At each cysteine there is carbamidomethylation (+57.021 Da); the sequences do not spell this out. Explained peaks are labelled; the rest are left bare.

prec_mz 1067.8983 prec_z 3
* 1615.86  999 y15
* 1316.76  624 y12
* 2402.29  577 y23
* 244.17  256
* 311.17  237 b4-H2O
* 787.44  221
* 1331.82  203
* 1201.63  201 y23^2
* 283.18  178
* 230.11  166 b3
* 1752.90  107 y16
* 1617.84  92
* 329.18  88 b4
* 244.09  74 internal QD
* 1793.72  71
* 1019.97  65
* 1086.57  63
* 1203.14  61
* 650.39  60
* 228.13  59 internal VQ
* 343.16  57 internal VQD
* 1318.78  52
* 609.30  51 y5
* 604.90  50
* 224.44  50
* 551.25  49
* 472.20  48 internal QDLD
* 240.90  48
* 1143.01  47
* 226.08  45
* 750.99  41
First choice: GATVQDLDPPAALSLHPSDPISLALLSAFER
Confidence: weak
Observed mass: 3200.673 Da

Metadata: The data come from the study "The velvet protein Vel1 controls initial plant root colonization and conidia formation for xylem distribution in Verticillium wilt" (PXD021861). Organism(s): Verticillium dahliae JR2. Sample details: strain: JR2; material: mycelium; medium: potato dextrose medium; time: 72 h growth; extract: GFP-Trap affinity pull-down. Enzyme used for proteolysis: trypsin. Measured on Q Exactive HF. Charge deconvolution was applied to those fragments whose charge was readable.